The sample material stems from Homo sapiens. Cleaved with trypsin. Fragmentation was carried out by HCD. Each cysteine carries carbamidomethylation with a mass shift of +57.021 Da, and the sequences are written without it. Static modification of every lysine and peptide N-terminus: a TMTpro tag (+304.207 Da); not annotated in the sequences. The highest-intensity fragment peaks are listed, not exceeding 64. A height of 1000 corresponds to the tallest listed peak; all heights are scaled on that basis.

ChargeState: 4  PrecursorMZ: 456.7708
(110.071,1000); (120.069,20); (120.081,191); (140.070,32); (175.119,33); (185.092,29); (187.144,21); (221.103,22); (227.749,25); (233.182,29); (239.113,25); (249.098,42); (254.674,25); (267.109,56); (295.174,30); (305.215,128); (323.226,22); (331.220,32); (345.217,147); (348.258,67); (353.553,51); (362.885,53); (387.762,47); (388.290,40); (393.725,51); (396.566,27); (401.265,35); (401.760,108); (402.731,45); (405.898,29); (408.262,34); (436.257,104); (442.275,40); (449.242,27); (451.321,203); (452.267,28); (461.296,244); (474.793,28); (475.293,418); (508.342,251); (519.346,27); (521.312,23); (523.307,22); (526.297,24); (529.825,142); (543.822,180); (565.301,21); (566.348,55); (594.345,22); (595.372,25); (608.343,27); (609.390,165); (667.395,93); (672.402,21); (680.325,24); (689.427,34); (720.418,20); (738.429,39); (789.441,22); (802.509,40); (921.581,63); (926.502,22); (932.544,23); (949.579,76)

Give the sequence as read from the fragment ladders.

The precursor at m/z 456.7708, charge 4+, has a neutral mass of 1823.054 Da.

We read the y series from the C-terminus, starting from water plus a proton (19.018):
y1 451.321: +432.303 = K(+304.21)
y2 508.342: +57.021 = G
y3 609.390: +101.048 = T
y4 738.429: +129.039 = E
What is left from the last y ion to MH+: 1085.63 = a gap, not read here

b ions read from the N-terminal end; the starting point is a proton (1.007):
b? 689.427: +688.420 = a gap, not read here
b? 802.509: +113.082 = L/I
b? 949.579: +147.070 = F

b 949.579 plus y 738.429 differs from the neutral mass plus two protons by 137.06 = H

The steps fix {688.420}LFHETGK, where a mass stands for residues that they leave open. L = Leu or Ile.

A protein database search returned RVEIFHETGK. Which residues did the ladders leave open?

- (tmtpro)-RVE: calculated 688.419, observed 688.420
Its calculated mass is 1823.055 Da, and the precursor gives 1823.054.

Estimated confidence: 0.99
Fragment matches: imm. H 110.071 | imm. F 120.081 | internal-HE-CO 239.113 | internal-HE-H2O 249.098 | y2++ 254.674 | internal-HE 267.109 | cleaved tag 305.215 | b3++ 345.217 | b6+++ 362.885 | b4++ 401.760 | b7+++ 405.898 | y1 451.321 | p-H2O++++ 452.267 | b5++ 475.293 | y2 508.342 | b6++ 543.822 | b7++ 608.343 | y3 609.390 | b3-NH3 672.402 | b3 689.427 | y4-H2O 720.418 | y4 738.429 | b4 802.509 | a5 921.581 | b5-NH3 932.544 | b5 949.579